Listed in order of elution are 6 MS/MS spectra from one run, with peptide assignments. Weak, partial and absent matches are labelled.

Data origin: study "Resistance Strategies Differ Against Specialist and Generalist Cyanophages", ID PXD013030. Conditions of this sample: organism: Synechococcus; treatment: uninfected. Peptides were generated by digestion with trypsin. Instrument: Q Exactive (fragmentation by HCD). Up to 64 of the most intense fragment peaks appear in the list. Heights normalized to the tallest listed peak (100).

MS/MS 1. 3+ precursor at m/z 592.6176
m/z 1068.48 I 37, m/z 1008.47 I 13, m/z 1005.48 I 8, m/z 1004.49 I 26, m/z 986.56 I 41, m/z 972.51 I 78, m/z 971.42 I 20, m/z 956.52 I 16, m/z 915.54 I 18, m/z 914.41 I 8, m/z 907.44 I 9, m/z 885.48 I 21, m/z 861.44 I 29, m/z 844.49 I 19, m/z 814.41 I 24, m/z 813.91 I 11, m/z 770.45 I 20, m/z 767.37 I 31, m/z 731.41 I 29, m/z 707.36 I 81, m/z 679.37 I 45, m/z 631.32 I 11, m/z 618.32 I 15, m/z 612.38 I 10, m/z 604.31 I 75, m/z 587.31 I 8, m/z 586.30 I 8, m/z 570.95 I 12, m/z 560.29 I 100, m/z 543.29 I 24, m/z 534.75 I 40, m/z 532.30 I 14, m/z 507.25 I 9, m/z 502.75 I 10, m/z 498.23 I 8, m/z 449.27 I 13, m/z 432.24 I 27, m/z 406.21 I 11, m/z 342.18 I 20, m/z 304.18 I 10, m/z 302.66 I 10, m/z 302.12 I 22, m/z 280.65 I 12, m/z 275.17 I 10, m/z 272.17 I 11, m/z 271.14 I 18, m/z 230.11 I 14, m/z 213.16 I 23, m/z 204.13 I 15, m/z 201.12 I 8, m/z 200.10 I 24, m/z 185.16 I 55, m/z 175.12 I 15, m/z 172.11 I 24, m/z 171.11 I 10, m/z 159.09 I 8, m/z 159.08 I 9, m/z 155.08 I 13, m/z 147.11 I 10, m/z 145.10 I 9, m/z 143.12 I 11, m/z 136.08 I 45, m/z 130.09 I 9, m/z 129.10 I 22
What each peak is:
560.29  b(4)
707.36  b(5)
604.31  y(6)
679.37  a(5)
136.08  Imm-Y
534.75  y(10)^2
1068.48  y(10)
767.37  y(7)
861.44  b(7)
432.24  b(3)
1004.49  y(10)-CH4SO
129.10  y(1)-H2O
302.12  internal-PGM[+15.9949]
204.13  y(2)
532.30  a(4)
155.08  internal-PG
1008.47  b(8)
280.65  b(4)^2
570.95  precursor-CH4SO^3
406.21  y(4)
275.17  y(3)
304.18  b(2)
302.66  y(6)^2
502.75  y(10)-CH4SO^2
147.11  y(1)
907.44  y(9)-CH4SO
130.09  y(1)-NH3
507.25  y(5)
914.41  y(8)
586.30  y(6)-H2O
Match: RFQQFPGM[+15.9949]YPTMAGK via the M+1 peak [0.99]
Chemical formula: C80H119N21O21S2
Theoretical neutral mass: 1773.8331 Da

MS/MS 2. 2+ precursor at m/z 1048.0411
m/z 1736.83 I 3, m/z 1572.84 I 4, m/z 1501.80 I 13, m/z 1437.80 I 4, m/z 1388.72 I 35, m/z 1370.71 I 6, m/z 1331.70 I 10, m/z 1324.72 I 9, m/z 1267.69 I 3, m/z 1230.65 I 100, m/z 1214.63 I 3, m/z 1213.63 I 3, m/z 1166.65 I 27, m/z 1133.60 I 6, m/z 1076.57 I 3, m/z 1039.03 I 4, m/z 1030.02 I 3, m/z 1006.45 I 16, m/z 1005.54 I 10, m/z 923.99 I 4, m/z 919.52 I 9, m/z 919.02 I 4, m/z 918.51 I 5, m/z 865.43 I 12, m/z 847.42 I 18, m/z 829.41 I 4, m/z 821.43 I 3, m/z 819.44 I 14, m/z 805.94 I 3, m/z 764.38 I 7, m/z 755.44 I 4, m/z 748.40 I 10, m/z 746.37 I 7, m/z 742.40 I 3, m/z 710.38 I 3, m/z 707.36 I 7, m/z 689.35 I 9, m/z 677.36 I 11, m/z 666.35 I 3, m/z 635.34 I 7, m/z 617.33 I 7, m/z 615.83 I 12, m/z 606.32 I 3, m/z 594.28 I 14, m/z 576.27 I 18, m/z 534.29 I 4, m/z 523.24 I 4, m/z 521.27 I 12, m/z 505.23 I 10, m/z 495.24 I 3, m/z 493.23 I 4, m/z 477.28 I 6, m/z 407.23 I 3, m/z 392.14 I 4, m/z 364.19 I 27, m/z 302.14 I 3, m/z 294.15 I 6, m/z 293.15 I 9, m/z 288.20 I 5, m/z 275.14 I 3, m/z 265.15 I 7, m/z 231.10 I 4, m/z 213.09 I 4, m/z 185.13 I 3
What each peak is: -
Match: unassigned

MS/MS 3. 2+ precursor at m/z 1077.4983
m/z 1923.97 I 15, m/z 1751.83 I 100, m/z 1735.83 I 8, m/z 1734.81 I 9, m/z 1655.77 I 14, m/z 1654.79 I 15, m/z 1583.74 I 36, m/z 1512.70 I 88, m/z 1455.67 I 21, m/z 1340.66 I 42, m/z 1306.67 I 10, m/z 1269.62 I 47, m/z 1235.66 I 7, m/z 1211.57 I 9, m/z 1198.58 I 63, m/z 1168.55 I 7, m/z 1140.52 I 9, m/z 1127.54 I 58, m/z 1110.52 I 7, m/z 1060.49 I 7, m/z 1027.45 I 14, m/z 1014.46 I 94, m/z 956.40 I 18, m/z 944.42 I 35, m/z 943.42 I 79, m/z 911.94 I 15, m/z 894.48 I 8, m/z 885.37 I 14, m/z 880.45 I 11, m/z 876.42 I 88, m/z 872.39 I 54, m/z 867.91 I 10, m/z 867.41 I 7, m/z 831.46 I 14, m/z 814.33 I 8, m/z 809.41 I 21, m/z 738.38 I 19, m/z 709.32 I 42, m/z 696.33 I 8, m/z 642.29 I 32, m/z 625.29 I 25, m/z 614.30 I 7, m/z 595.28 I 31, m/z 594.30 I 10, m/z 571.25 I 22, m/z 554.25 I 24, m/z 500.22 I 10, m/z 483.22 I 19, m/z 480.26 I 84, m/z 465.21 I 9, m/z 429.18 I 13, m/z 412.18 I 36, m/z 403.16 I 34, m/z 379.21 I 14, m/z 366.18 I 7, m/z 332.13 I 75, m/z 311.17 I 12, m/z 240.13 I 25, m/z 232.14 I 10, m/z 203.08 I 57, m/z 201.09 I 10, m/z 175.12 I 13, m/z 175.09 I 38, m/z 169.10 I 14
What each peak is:
1751.83  y(18)
1014.46  y(9)
1512.70  y(15)
876.42  y(18)^2
480.26  y(4)
943.42  y(8)
332.13  b(3)
1198.58  y(11)
1127.54  y(10)
203.08  b(2)
872.39  y(7)
1269.62  y(12)
709.32  y(6)
1340.66  y(13)
175.09  a(2)
412.18  internal-PAAGD
1583.74  y(16)
403.16  b(4)
642.29  b(7)
595.28  y(5)
240.13  internal-APA
571.25  b(6)
1455.67  y(14)
483.22  internal-PAAGDA
956.40  b(11)
911.94  y(19)^2
1654.79  y(17)
1027.45  b(12)
169.10  internal-AP
885.37  b(10)
379.21  y(3)
429.18  internal-MEAP
175.12  y(1)
311.17  internal-APAA
232.14  y(2)
500.22  b(5)
201.09  internal-EA
867.91  y(18)-NH3^2
1734.81  y(18)-NH3
1140.52  b(13)
1211.57  b(14)
814.33  b(9)
867.41  y(18)-H2O^2
1110.52  y(10)-NH3
614.30  a(7)
Match: AMEAPAAGDAAALAAYNN[+0.9840]TFGR [0.95]
Chemical formula: C92H140N26O32S
Theoretical neutral mass: 2152.9848 Da

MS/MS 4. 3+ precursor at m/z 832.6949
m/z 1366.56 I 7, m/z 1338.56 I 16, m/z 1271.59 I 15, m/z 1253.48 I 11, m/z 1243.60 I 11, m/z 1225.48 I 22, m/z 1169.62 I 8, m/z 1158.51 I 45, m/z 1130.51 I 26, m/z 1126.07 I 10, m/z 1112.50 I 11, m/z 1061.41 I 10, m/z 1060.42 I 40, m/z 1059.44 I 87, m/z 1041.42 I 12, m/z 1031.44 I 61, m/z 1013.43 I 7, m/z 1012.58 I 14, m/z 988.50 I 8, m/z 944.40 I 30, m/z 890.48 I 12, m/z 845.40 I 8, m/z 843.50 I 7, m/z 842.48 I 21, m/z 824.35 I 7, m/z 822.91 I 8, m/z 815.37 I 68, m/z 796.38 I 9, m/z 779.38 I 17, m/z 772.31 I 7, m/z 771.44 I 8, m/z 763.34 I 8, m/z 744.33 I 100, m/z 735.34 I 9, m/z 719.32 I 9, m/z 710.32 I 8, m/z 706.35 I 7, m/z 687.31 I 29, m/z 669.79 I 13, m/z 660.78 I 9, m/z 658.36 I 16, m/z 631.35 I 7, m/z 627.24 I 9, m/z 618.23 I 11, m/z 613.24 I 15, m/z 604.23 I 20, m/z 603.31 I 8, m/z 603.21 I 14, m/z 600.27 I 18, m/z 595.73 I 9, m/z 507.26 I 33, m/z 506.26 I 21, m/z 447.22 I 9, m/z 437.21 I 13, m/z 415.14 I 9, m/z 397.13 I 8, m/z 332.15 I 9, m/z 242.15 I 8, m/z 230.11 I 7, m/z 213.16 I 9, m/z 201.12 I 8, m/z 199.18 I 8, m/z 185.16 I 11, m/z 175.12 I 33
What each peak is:
744.33  y(6)
1059.44  y(9)
815.37  y(7)
1158.51  y(10)
175.12  y(1)
687.31  y(5)
1225.48  b(11)
604.23  b(11)-H2O^2
600.27  y(4)
1338.56  b(12)
613.24  b(11)^2
1271.59  y(11)
437.21  y(3)
669.79  b(12)^2
1041.42  y(9)-H2O
185.16  internal-LV-CO
332.15  internal-ETT
213.16  internal-LV
735.34  b(6)
719.32  b(13)^2
660.78  b(12)-H2O^2
710.32  b(13)-H2O^2
230.11  internal-TQ
Match: KM[+15.9949]ETTQGDC[+57.0215]SALVS[+27.9949]EAGSYFDR [0.90]
Chemical formula: C102H158N28O41S2
Theoretical neutral mass: 2495.0581 Da

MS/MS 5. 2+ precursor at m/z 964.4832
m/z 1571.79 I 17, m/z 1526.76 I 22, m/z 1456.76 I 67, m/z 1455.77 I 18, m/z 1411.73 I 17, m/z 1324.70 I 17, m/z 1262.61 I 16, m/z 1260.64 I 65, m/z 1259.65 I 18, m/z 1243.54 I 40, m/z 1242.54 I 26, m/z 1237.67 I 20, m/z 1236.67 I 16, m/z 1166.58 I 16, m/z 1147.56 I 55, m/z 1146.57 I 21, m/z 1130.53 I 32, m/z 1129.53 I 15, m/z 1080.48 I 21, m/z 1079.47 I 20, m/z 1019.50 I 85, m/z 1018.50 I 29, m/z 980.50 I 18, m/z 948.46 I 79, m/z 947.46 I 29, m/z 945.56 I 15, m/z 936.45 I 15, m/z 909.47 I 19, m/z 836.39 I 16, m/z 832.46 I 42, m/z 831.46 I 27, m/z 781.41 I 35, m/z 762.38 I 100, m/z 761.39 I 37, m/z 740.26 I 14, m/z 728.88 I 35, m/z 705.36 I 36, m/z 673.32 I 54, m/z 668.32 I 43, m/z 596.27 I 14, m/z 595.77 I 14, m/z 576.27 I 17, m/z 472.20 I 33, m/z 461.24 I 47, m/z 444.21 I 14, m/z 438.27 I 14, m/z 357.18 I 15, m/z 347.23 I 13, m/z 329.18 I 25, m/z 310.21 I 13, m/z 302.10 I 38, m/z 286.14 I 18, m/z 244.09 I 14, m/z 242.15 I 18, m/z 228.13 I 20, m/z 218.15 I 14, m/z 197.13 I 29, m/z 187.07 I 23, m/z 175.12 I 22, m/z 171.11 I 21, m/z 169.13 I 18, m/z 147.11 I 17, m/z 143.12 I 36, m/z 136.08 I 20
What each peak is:
762.38  y(7)
1019.50  y(9)
948.46  y(8)
1456.76  y(13)
1260.64  y(11)
1147.56  y(10)
668.32  b(7)
302.10  internal-GED
143.12  a(2)
705.36  y(6)
728.88  y(13)^2
781.41  b(8)
472.20  b(5)
1130.53  y(10)-NH3
197.13  internal-PV
329.18  y(3)-NH3
187.07  internal-GE
171.11  b(2)
228.13  b(3)
909.47  b(9)
169.13  internal-PV-CO
242.15  internal-LQ
980.50  b(10)
1571.79  y(14)
147.11  y(1)
1166.58  b(11)
357.18  b(4)
444.21  y(4)-NH3
218.15  y(2)
244.09  internal-N[+0.9840]Q
438.27  internal-PVLQ
310.21  internal-PVL
Match: GIGEDPVLQAWGPFN[+0.9840]QAK [0.55]; else GIGEDPVLQAWGPFNQ[+0.9840]AK [0.40]
The fragments leave the site open.

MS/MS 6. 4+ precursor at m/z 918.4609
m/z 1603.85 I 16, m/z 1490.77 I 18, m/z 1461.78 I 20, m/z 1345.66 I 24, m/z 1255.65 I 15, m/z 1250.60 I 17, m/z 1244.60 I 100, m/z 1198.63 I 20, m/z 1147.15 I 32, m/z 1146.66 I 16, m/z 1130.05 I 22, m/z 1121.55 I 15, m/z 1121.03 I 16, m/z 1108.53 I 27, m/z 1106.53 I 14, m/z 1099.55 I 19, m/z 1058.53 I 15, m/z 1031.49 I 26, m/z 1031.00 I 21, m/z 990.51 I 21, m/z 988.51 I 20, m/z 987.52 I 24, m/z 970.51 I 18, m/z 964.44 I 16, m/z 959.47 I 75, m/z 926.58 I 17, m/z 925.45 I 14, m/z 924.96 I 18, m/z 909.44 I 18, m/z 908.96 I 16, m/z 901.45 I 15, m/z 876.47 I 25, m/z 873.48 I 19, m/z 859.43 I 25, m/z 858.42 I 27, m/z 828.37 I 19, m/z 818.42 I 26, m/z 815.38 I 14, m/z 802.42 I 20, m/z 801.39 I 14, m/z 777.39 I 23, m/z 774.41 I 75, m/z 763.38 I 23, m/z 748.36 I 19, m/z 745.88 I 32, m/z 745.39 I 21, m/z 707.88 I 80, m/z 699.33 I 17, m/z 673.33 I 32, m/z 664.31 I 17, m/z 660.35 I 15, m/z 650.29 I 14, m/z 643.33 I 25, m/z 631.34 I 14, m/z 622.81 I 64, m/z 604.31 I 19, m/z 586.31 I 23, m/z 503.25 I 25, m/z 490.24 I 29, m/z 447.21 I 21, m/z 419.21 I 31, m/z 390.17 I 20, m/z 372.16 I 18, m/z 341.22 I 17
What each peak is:
1244.60  y(11)
774.41  y(7)
622.81  y(11)^2
673.33  y(12)^2
987.52  y(9)
1345.66  y(12)
873.48  y(8)
604.31  y(5)
924.96  y(17)-H2O^2
901.45  b(18)^2
925.45  y(17)-NH3^2
Match: AVGFGDEDFGKPILGIANGYSTITPC[+57.0215]NVGLNDLSR via the M+3 peak [0.55]; else something unlisted [0.45]